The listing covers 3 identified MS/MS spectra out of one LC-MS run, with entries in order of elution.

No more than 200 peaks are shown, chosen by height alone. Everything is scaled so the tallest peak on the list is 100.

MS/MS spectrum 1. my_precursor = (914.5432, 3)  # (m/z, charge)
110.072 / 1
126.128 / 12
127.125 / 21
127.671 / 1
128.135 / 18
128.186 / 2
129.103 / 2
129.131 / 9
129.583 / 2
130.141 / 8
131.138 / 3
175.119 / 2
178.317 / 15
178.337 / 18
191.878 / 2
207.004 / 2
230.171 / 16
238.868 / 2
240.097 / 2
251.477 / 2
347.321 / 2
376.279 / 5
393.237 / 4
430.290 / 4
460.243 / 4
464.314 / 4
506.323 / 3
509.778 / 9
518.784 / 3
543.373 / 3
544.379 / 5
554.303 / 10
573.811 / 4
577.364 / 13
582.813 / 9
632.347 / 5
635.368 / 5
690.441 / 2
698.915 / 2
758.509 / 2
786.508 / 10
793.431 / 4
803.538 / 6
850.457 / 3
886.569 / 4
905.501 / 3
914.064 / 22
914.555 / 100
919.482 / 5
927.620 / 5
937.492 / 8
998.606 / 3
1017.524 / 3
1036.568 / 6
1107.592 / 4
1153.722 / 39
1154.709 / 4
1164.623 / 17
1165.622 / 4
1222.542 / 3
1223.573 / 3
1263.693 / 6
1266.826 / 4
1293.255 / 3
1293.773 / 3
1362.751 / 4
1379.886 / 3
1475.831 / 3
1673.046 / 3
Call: (tmt)-YLEGTGSVAGVVLLPEGHK(tmt)K(tmt)
Assignment confidence: near certain, 99%
Competing matches: none close
Monoisotopic mass: 2740.6096 Da
Protein: Epiplakin (EPPK1, P58107)
Peak annotations: 376.279 (y1), 927.620 (y4), 464.314 (y4 2+), 1153.722 (y6), 577.364 (y6 2+), 1266.826 (y7), 1379.886 (y8), 690.441 (y8 2+), 393.237 (b1), 506.323 (b2), 635.368 (b3), 793.431 (b5), 850.457 (b6), 937.492 (b7), 1036.568 (b8), 1107.592 (b9), 1164.623 (b10), 1263.693 (b11), 1362.751 (b12), 1475.831 (b13), 919.482 (b7-H2O), 914.555 (p 3+), 110.072 (immonium H), 230.171 (whole tag), 126.128 (reporter), 127.125 (reporter), 128.135 (reporter), 129.131 (reporter), 130.141 (reporter), 131.138 (reporter), 1165.622 (b10 M+1)

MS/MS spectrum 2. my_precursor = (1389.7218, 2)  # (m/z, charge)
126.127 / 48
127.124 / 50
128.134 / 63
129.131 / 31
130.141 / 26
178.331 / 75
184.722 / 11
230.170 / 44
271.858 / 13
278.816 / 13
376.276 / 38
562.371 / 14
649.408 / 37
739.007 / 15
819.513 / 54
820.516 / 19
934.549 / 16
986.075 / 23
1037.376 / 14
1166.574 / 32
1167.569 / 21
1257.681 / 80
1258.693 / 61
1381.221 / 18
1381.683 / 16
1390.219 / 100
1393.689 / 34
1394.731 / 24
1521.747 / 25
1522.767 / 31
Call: (ac)-MTGSNEFK(tmt)LNQPPEDGISSVK(tmt)
Assignment confidence: very likely, 90%
Competing matches: none close
Monoisotopic mass: 2777.4311 Da
Protein: Mitotic checkpoint protein BUB3 (BUB3, O43684)
Peak annotations: 376.276 (y1), 562.371 (y3), 649.408 (y4), 819.513 (y6), 934.549 (y7), 1257.681 (y10), 1166.574 (b8), 1393.689 (b10), 1521.747 (b11), 1381.221 (p-NH3 2+), 230.170 (whole tag), 126.127 (reporter), 127.124 (reporter), 128.134 (reporter), 129.131 (reporter), 130.141 (reporter), 820.516 (y6 M+1), 1167.569 (b8 M+1), 1258.693 (y10 M+1)

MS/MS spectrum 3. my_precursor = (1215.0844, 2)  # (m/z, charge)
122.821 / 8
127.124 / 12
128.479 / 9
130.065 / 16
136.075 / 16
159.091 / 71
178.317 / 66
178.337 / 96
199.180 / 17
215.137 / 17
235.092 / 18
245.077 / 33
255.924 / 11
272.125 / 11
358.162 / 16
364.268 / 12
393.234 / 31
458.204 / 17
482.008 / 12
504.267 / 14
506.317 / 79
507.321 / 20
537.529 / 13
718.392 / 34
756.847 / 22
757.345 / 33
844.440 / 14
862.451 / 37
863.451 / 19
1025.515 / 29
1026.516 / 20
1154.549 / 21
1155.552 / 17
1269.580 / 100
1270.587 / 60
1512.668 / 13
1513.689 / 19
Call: (tmt)-YLPDGSYEDWGVDELIITD
Assignment confidence: near certain, 99%
Competing matches: none close
Monoisotopic mass: 2428.1525 Da
Protein: DNA-directed RNA polymerases I, II, and III subunit RPABC2 (POLR2F, P61218)
Peak annotations: 235.092 (y2), 393.234 (b1), 506.317 (b2), 718.392 (b4), 862.451 (b6), 1025.515 (b7), 1154.549 (b8), 1269.580 (b9), 1512.668 (b11), 844.440 (b6-H2O), 215.137 (int IT), 245.077 (int ED), 272.125 (int GVD), 358.162 (int DEL), 458.204 (int DWGV), 136.075 (immonium Y), 159.091 (immonium W), 127.124 (reporter), 507.321 (b2 M+1), 863.451 (b6 M+1), 1026.516 (b7 M+1), 1155.552 (b8 M+1), 1270.587 (b9 M+1)

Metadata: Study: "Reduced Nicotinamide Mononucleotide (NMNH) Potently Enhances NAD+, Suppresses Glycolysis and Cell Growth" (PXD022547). Sample organism: Homo sapiens. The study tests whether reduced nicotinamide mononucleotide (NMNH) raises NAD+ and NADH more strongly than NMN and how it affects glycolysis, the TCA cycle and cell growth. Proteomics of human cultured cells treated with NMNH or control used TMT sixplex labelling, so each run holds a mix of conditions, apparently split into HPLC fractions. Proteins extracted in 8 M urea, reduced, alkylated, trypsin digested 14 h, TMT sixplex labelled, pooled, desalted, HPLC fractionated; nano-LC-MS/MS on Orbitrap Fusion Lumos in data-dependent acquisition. Conditions of this sample: material: cultured cells. The proteins were cleaved with trypsin. Which instrument and fragmentation? Orbitrap Fusion Lumos and HCD.